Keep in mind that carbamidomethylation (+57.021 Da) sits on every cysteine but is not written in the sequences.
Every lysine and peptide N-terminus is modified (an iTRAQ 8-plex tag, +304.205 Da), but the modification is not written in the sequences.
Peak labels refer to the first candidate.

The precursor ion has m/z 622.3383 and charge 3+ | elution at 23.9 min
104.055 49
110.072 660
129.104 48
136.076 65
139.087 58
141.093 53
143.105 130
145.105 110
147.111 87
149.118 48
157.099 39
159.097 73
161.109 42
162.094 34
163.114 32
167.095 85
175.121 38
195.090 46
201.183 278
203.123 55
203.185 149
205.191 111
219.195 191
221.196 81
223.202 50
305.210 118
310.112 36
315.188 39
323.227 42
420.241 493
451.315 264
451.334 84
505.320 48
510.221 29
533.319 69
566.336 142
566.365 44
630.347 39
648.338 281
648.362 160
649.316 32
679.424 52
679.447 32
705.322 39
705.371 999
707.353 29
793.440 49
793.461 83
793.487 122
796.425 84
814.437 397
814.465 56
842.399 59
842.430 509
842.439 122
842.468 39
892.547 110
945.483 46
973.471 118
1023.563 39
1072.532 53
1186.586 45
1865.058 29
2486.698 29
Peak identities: 451.32 is y1 +K | 566.34 is y2 +D | 679.42 is y3 +L | 793.46 is y4 +N | 892.55 is y5 +V | 1023.56 is y6 +M | 420.24 is b1 +D | 533.32 is b2 +I | 648.36 is b3 +D | 705.37 is b4 +G | 842.43 is b5 +H | 973.47 is b6 +M | 1072.53 is b7 +V | 1186.59 is b8 +N | 630.35 is b3-H2O | 505.32 is a2 | 814.44 is a5 | 310.11 is internal DGH | 104.06 is imm M | 110.07 is imm H | 305.21 is tag ion
Suggested sequence: DIDGHMVNLDK
Chance of being right: 99%
Next best: -
Mods: only the fixed ones | Calculated monoisotopic mass: 1863.9974 Da | Precursor error: -2.3 ppm | Share of listed intensity explained: 58% | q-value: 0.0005 | Protein match: Glutathione peroxidase (GPX4, A0A5Q5AQR1) | Protein's organism: Felis catus | Neutral mass: 1863.993 Da

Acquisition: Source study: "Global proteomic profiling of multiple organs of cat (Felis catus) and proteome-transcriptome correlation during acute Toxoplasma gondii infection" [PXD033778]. The origin of the sample is Felis catus. Cleavage enzyme: trypsin. MS used: TripleTOF 5600.